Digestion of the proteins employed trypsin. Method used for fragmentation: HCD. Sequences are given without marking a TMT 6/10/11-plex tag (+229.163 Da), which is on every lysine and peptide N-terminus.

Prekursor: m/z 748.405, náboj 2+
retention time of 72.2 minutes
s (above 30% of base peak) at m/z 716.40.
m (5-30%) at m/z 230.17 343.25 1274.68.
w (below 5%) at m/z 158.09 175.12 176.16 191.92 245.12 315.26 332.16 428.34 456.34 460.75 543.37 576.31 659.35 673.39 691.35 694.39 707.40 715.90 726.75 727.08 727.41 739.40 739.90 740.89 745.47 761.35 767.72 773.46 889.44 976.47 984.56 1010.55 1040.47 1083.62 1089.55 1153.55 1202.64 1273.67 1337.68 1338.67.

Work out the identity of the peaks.
y1 +R	175.12
y6	576.31
y10	1040.47
y11 +L	1153.55
b1 +L	343.25
b2 +L	456.34
b3 +S	543.37
b5 +TE	773.46
y1-NH3	158.09
y2-NH3	245.12
y3-NH3	332.16
y7-CH4SO	659.35
y9-CH4SO	889.44
y10-CH4SO	976.47
y11-CH4SO	1089.55
b8-CH4SO	984.56
b9-CH4SO	1083.62
a1	315.26
a2	428.34
a5	745.47
precursor-CH4SO^2+	716.40
precursor-H2O^2+	739.40
intact tag	230.17
precursor-H2O^2+ iso1	739.90

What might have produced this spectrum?
LLSTEM(ox)AGVSSR
Confidence in the match: confident

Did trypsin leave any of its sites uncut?
No missed cleavages.

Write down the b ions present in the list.
b1, b2, b3 and b5.

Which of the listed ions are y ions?
y1, y6, y10 and y11.